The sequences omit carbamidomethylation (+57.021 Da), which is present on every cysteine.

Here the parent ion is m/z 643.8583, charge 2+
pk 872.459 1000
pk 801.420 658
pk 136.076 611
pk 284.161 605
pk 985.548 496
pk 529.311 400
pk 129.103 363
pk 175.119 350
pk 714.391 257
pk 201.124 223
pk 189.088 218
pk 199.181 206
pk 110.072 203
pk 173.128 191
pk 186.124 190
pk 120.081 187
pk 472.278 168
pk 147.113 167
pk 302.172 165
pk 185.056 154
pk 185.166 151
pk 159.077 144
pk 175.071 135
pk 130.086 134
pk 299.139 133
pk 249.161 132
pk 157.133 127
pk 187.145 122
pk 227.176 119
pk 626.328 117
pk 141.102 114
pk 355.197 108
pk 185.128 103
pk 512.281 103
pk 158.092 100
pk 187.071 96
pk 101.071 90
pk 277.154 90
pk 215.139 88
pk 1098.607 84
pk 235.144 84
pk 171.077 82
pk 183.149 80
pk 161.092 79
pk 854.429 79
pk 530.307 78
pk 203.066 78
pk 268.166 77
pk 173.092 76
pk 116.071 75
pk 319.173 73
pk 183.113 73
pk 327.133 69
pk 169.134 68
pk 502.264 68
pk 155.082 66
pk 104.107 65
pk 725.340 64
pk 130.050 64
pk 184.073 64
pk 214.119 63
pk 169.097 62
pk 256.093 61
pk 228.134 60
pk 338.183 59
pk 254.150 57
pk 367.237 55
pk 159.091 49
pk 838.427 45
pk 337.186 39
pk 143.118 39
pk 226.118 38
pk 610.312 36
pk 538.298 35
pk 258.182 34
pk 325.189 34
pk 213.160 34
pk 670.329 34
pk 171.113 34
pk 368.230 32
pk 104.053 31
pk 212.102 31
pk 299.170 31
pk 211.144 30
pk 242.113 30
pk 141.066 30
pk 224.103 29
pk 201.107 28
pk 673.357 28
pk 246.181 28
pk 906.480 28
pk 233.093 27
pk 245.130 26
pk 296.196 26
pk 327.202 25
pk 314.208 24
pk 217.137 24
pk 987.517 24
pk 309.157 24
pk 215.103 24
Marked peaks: 872.459 -> y9; 801.420 -> y8; 284.161 -> b3-H2O; 985.548 -> y10; 529.311 -> y5; 175.119 -> y1; 714.391 -> y7; 201.124 -> internal SI; 189.088 -> b2; 199.181 -> internal IL-CO; 173.128 -> internal SI-CO; 302.172 -> b3; 159.077 -> internal AS; 157.133 -> internal LA-CO; 227.176 -> internal IL; 626.328 -> y6-NH3; 355.197 -> internal PIGS; 185.128 -> internal LA; 512.281 -> y5-NH3; 158.092 -> y1-NH3; 171.077 -> b2-H2O; 183.149 -> internal PI-CO; 161.092 -> a2; 268.166 -> internal PIG; 319.173 -> y3; 183.113 -> internal SI-H2O; 838.427 -> b9-NH3; 143.118 -> internal IG-CO; 325.189 -> internal NPI; 171.113 -> internal IG; 212.102 -> internal NP; 211.144 -> internal PI; 141.066 -> internal AS-H2O; 296.196 -> internal SIL-H2O; 314.208 -> internal SIL
Candidate: TSILASANPIGSR
Match probability: 99%
Theoretical neutral mass: 1285.6990 Da
Precursor mass error: +2.4 ppm
Bonds covered: 8 of 12
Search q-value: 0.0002
Protein: DNA replication licensing factor MCM4 (NCU02539, Q7SHS5)
Taxon: Neurospora crassa
Neutral mass: 1285.702 Da

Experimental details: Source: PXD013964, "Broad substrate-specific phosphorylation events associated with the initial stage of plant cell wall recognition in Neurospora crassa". The origin of the sample is Neurospora crassa. Sample conditions: strain: FGSC 2489; genotype: wild type; medium: Vogel's salts, pre-grown on 2% sucrose; treatment: D-galacturonic acid + L-rhamnose; dose: 1 mM each; time: 2 minute. The proteins underwent trypsin digestion. The spectra were recorded on Q Exactive.